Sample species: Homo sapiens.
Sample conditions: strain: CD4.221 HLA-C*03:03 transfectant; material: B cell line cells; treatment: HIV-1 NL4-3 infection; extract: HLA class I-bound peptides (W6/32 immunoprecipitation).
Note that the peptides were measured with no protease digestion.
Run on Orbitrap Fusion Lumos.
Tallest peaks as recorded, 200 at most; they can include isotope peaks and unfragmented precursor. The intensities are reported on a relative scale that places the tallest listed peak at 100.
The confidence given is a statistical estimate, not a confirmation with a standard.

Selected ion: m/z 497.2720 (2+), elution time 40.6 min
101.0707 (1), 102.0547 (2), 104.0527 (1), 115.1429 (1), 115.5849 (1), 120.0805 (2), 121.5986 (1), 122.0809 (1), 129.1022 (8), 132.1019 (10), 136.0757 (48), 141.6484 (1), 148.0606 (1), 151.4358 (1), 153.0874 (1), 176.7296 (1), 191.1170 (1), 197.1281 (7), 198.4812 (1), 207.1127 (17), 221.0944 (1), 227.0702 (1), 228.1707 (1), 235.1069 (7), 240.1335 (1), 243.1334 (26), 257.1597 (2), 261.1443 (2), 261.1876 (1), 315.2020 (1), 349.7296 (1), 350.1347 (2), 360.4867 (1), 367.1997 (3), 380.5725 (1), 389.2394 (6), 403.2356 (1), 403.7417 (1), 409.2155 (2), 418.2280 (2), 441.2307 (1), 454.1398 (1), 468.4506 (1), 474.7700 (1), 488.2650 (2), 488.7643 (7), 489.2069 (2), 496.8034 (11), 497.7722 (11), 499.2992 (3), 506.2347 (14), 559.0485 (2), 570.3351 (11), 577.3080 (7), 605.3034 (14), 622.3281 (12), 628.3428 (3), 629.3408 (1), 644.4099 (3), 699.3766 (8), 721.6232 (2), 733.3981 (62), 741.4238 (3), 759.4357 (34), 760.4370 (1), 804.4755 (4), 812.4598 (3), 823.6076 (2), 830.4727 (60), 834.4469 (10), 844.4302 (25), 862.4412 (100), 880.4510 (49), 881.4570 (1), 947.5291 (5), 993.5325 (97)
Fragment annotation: immonium E = 102.0547, y1 = 132.1019, immonium Y = 136.0757, a2 = 207.1127, VK internal = 228.1707, b2 = 235.1069, y2-18 = 243.1334, y2 = 261.1443, b3 = 350.1347, b6^2 = 367.1997, y3 = 389.2394, precursor-18^2 = 488.2650, b4-17 = 489.2069, DRVK internal = 499.2992, b4 = 506.2347, a5 = 577.3080, b5 = 605.3034, y5 = 644.4099, b6 = 733.3981, y6-18 = 741.4238, y6 = 759.4357, y6 M+1 = 760.4370, y7-18 = 812.4598, y7 = 830.4727, a7 = 834.4469, b7-18 = 844.4302, b7 = 862.4412, precursor = 993.5325
Top hit: YADRVKEL, high
Modified residues: none
Intensity explained: 76%
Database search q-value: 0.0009